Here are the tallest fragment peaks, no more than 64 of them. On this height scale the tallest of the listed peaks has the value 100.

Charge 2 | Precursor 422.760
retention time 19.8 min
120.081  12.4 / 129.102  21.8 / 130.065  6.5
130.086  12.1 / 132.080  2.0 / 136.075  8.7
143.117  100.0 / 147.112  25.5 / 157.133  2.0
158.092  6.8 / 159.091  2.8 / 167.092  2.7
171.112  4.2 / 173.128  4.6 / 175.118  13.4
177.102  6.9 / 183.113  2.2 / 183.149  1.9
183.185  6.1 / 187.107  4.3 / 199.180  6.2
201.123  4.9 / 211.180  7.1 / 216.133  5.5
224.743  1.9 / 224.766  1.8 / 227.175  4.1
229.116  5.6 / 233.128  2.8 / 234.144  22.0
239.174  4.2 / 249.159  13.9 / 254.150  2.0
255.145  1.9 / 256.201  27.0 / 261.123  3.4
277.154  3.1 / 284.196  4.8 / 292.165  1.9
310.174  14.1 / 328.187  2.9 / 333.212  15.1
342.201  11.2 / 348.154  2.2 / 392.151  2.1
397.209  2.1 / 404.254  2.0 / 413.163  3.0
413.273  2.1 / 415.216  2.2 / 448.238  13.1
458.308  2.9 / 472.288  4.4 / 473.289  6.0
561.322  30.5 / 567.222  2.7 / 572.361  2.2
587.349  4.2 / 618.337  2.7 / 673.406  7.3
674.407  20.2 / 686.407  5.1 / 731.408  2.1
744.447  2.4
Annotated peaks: 147.112 y1 +K; 234.144 y2 +S; 333.212 y3 +V; 448.238 y4 +D; 561.322 y5 +I; 674.407 y6 +L; 171.112 b1 +[+57.0215]-I; 284.196 b2 +L; 129.102 y1-H2O; 130.086 y1-NH3; 216.133 y2-H2O; 143.117 a1; 256.201 a2; 187.107 int. VS; 199.180 int. LI-CO; 201.123 int. ID-CO; 227.175 int. LI; 229.116 int. ID; 328.187 int. IDV; 342.201 int. LID; 415.216 int. IDVS
ID: [+57.0215]-ILIDVSK (high)
PTMs: carbamidomethylation on the N-terminus; Bonds covered: 6 of 6; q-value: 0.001; Observed mass: 843.505 Da

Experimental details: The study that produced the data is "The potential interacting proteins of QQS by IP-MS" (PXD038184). The sample derives from Arabidopsis thaliana. Sample details: material: anthers; time: flower stage 12-15; extract: immunoprecipitate. The peptides come from proteins digested with trypsin. Instrument: LTQ; fragmentation: HCD.